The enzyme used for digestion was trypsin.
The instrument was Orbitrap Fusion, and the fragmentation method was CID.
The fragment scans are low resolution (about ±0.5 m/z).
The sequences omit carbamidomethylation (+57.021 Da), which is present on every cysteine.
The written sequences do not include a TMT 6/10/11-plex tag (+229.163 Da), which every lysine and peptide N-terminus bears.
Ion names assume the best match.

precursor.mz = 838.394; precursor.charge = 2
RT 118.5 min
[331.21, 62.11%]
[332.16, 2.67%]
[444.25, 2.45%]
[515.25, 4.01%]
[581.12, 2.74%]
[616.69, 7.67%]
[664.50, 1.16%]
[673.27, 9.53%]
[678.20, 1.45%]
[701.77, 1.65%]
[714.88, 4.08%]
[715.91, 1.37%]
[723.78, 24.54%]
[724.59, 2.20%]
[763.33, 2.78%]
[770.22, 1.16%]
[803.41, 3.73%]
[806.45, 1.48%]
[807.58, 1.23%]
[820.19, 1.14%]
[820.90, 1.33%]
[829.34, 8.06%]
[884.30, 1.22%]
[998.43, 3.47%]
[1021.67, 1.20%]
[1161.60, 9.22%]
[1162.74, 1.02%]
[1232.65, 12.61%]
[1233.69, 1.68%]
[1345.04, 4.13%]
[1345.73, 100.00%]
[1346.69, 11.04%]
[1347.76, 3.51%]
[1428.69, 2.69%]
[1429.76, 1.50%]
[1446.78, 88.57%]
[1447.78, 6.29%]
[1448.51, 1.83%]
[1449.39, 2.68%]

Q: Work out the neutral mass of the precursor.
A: The value is 1674.773 Da, the product of (m/z − 1.00728) and 2.

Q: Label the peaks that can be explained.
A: 331.21 [y3] | 444.25 [y4] | 515.25 [y5] | 829.34 [p-H2O^2] | 998.43 [b6] | 1161.60 [b7] | 1162.74 [b7 13C] | 1232.65 [b8] | 1233.69 [b8 13C] | 1345.73 [b9] | 1346.69 [b9 13C] | 1428.69 [b10-H2O] | 1446.78 [b10] | 1447.78 [b10 13C]

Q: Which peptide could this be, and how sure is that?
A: {"YFDDNNYAITPN": "confident, 99%"}

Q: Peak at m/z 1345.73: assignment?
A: m/z 1345.73 is b9: the first 9 residues (YFDDNNYAI), charge 1+.

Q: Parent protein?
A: Plant auxin-responsive GH3 (PAPYR_1798, A0ABQ8UVT7), residues 365 to 376.